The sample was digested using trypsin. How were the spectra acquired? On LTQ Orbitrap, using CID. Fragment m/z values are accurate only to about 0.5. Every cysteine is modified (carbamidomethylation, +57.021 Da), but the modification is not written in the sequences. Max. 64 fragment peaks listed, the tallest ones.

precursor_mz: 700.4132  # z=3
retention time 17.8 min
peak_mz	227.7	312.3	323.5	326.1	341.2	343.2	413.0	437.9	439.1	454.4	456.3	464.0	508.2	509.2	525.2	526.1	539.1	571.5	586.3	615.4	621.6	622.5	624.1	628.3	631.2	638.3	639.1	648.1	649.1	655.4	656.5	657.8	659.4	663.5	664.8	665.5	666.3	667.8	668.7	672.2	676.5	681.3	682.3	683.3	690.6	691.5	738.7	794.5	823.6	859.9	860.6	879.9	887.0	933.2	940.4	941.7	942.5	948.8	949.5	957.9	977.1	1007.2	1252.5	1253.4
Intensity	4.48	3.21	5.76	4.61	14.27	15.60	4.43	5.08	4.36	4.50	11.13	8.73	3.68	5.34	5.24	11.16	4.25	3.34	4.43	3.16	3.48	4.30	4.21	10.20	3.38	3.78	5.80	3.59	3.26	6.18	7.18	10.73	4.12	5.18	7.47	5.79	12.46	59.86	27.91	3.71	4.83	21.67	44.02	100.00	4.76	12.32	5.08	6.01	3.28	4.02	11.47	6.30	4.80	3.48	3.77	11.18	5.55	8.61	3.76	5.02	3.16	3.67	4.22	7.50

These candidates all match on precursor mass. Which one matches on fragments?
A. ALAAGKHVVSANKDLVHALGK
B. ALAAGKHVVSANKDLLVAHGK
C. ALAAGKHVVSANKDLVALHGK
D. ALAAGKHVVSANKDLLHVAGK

Candidate C, ALAAGKHVVSANKDLVALHGK. Matched b and y fragment ions: 13 for A, 14 for B, 18 for C and 12 for D.

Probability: 99%
Identified fragments:
| m/z | ion |
|---|---|
| 341.2 | y3 |
| 454.4 | y4 |
| 676.5 | y13^2+ |
| 794.5 | y15^2+ |
| 887.0 | y17^2+ |
| 682.3 | b14^2+ |
| 526.1 | b16^3+ |
| 823.6 | b17^2+ |
| 948.8 | b19^2+ |
| 977.1 | b20^2+ |
| 508.2 | y5-17 |
| 667.8 | y13-18^2+ or y13-17^2+ |